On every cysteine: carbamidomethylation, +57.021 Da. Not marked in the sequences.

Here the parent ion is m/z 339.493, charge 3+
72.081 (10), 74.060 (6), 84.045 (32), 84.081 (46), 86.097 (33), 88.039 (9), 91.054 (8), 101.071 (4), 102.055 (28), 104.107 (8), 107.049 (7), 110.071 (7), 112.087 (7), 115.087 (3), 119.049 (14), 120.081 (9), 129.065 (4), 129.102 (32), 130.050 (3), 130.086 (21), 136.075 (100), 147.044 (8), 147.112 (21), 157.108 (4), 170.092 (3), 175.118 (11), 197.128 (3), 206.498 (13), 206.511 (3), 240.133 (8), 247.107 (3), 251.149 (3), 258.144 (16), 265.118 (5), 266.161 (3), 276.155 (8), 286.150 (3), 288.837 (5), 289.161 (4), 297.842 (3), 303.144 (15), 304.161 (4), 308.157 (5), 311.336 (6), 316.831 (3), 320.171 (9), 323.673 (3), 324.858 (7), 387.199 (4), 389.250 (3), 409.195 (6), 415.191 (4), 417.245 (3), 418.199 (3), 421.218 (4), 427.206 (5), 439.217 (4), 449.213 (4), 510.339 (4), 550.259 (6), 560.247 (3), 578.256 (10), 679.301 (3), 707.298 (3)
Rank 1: YREEYEK
Est. probability: 0.99
PTMs: none | Formula: C45H65N11O16 | Monoisotopic mass: 1015.4611 Da | Observed mass: 1015.457 Da
Ion assignments:
72.081 10 unknown
74.060 6 y1^2+
84.045 32 immonium E-H2O
84.081 46 immonium K-NH3
86.097 33 unknown
88.039 9 unknown
91.054 8 unknown
101.071 4 unknown
102.055 28 immonium E
104.107 8 unknown
107.049 7 unknown
110.071 7 unknown
112.087 7 immonium R-NH3
115.087 3 unknown
119.049 14 unknown
120.081 9 unknown
129.065 4 unknown
129.102 32 y1-H2O
130.050 3 unknown
130.086 21 y1-NH3
136.075 100 immonium Y
147.044 8 unknown
147.112 21 y1
157.108 4 unknown
170.092 3 unknown
175.118 11 unknown
197.128 3 unknown
206.498 13 unknown
206.511 3 unknown
240.133 8 unknown
247.107 3 unknown
251.149 3 unknown
258.144 16 y2-H2O
265.118 5 unknown
266.161 3 unknown
276.155 8 y2
286.150 3 unknown
288.837 5 unknown
289.161 4 unknown
297.842 3 unknown
303.144 15 b2-NH3
304.161 4 unknown
308.157 5 unknown
311.336 6 unknown
316.831 3 unknown
320.171 9 b2
323.673 3 unknown
324.858 7 unknown
387.199 4 unknown
389.250 3 unknown
409.195 6 unknown
415.191 4 internal-REE
417.245 3 unknown
418.199 3 y6-H2O^2+
421.218 4 a3
427.206 5 y6^2+
439.217 4 y3
449.213 4 b3
510.339 4 unknown
550.259 6 a4
560.247 3 b4-H2O
578.256 10 b4
679.301 3 unknown
707.298 3 unknown

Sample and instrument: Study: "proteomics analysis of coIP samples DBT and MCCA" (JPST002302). Sample: Mus musculus. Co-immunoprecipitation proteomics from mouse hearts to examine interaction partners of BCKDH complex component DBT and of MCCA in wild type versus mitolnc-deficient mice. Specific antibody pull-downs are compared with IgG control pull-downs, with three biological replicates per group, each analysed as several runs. Proteolysis was carried out with trypsin. Instrument = Q Exactive; fragmentation = HCD.